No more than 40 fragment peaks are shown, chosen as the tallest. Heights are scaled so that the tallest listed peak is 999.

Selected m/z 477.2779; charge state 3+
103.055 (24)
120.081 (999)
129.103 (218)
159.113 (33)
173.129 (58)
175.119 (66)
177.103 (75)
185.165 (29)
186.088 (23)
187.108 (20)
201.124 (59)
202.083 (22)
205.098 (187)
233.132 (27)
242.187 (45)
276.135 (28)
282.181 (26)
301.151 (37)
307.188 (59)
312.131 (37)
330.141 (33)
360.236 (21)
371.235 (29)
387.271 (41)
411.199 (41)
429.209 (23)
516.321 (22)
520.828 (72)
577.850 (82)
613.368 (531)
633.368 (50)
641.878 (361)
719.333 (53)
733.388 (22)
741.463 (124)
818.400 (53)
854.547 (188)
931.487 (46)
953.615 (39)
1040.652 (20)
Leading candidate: FGANSVLKPELVR [99%]
Mods: none
Mass error: +2.1 ppm
Backbone bonds with an ion: 10 of 12
Source protein: Glycerol-3-phosphate dehydrogenase (GPY51_18665, A0A6L9JSN5)
Residues: 125-137
Stretches of unproven order: P9-E10, L11-V12
Fragment ions:
| m/z | ion |
|---|---|
| 175.119 | y(1)+ |
| 387.271 | y(3)+ |
| 613.368 | y(5)+ |
| 307.188 | y(5)++ |
| 741.463 | y(6)+ |
| 371.235 | y(6)++ |
| 854.547 | y(7)+ |
| 953.615 | y(8)+ |
| 1040.652 | y(9)+ |
| 520.828 | y(9)++ |
| 577.850 | y(10)++ |
| 641.878 | y(12)++ |
| 205.098 | b(2)+ |
| 276.135 | b(3)+ |
| 633.368 | y(12)-NH3++ |
| 177.103 | a(2)+ |
| 159.113 | int(SV-CO) |
| 186.088 | int(AN) |
| 187.108 | int(SV) |
| 202.083 | int(NS) |
| 242.187 | int(LK) |
| 301.151 | int(NSV) |
| 330.141 | int(GANS) |
| 120.081 | imm. F |

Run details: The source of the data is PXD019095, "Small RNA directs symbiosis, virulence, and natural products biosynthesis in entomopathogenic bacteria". Species sampled: Photorhabdus laumondii. Peptides were generated by digestion with trypsin. Tandem mass spectra were obtained on Q Exactive.